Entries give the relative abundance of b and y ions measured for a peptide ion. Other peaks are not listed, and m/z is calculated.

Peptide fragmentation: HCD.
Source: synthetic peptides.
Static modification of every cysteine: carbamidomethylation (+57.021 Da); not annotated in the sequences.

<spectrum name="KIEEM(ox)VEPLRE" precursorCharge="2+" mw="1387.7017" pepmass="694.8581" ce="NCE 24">
<mz_values>148.060 242.186 304.162 371.229 500.271 514.298 621.332 630.811 643.341 647.307 742.409 746.375 875.418 889.445 1018.487 1085.555 1147.530 1260.614</mz_values>
<intensity_values>4 21 11 23 20 100 60 20 40 9 24 16 52 31 27 5 80 32</intensity_values>
<ann>"y1" "b2" "y2" "b3" "b4" "y4" "b10^2+" "y10^2+" "y5" "b5" "y6" "b6" "b7" "y7" "y8" "b9" "y9" "y10"</ann>
</spectrum>

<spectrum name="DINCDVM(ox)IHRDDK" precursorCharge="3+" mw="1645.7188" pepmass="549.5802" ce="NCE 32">
<mz_values>147.113 229.118 262.140 515.261 533.268 572.774 652.790 670.327 709.811 766.353 783.411 930.446 1144.542</mz_values>
<intensity_values>19 12 10 12 8 10 23 11 100 7 8 7 5</intensity_values>
<ann>"y1" "b2" "y2" "y8^2+" "y4" "y9^2+" "y10^2+" "y5" "y11^2+" "y12^2+" "y6" "y7" "y9"</ann>
</spectrum>

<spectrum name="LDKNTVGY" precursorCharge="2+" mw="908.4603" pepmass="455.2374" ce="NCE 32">
<mz_values>182.081 229.118 239.103 286.656 338.171 357.213 471.256 553.262 572.304 671.372 681.357 728.394 796.384</mz_values>
<intensity_values>100 9 86 2 3 5 12 1 20 10 16 4 18</intensity_values>
<ann>"y1" "b2" "y2" "b5^2+" "y3" "b3" "b4" "y5" "b5" "b6" "y6" "b7" "y7"</ann>
</spectrum>

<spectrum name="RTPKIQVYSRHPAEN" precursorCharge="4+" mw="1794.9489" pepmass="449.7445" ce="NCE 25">
<mz_values>133.061 242.156 262.103 298.698 410.575 412.261 430.193 456.262 483.304 488.613 512.292 555.306 600.791 615.359 657.333 683.889</mz_values>
<intensity_values>58 2 6 4 4 2 10 68 8 10 72 100 4 8 4 14</intensity_values>
<ann>"y1" "b4^2+" "y2" "b5^2+" "b10^3+" "b7^2+" "y4" "b11^3+" "b4" "b12^3+" "b13^3+" "b14^3+" "y10^2+" "b10^2+" "y11^2+" "b11^2+"</ann>
</spectrum>

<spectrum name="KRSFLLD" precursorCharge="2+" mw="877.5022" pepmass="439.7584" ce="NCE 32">
<mz_values>134.045 247.129 260.156 285.203 316.698 360.213 372.235 373.240 519.304 632.388 745.472 750.414</mz_values>
<intensity_values>13 19 2 2 19 1 1 8 15 100 10 2</intensity_values>
<ann>"y1" "y2" "b4^2+" "b2" "b5^2+" "y3" "b3" "b6^2+" "b4" "b5" "b6" "y6"</ann>
</spectrum>

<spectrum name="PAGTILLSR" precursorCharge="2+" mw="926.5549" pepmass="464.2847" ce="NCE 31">
<mz_values>169.097 175.119 226.119 262.151 327.166 375.235 440.250 488.319 553.334 601.403 702.451 759.472 830.509</mz_values>
<intensity_values>30 4 10 4 9 8 3 25 2 21 10 100 83</intensity_values>
<ann>"b2" "y1" "b3" "y2" "b4" "y3" "b5" "y4" "b6" "y5" "y6" "y7" "y8"</ann>
</spectrum>

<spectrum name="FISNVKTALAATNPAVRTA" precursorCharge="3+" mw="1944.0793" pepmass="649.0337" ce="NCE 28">
<mz_values>191.103 261.160 307.685 348.192 364.706 415.230 431.245 462.235 487.787 517.309 523.306 558.824 561.303 609.348 614.362 666.370 689.398 692.899 728.405 790.446 799.455 829.453 842.971 861.483 900.490 928.523 971.527 974.567 1045.604 1116.641 1217.689 1331.732</mz_values>
<intensity_values>1 18 26 6 5 2 2 3 2 7 8 5 13 5 100 2 1 2 31 3 2 19 16 6 8 2 5 9 10 7 2 1</intensity_values>
<ann>"y2" "b2" "y6^2+" "b3" "y7^2+" "y8^2+" "b8^2+" "b4" "b9^2+" "y5" "b10^2+" "b11^2+" "b5" "b12^2+" "y6" "b13^2+" "b6" "y14^2+" "y7" "b7" "y16^2+" "y8" "y17^2+" "b8" "y9" "b18^2+" "y10" "b9" "b10" "b11" "b12" "b13"</ann>
</spectrum>

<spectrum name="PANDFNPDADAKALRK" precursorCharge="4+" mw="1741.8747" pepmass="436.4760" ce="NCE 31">
<mz_values>147.113 169.097 244.171 283.140 303.214 308.219 343.737 362.208 398.167 401.251 416.298 436.769 487.335 494.283 542.809 545.235 599.831 615.430 659.278 686.467 801.494 872.531 987.558</mz_values>
<intensity_values>12 14 7 20 3 5 37 27 98 5 8 31 33 27 100 16 3 7 2 8 4 5 6</intensity_values>
<ann>"y1" "b2" "y4^2+" "b3" "y2" "y5^2+" "y6^2+" "y10^3+" "b4" "y7^2+" "y3" "y8^2+" "y4" "y9^2+" "y10^2+" "b5" "y11^2+" "y5" "b6" "y6" "y7" "y8" "y9"</ann>
</spectrum>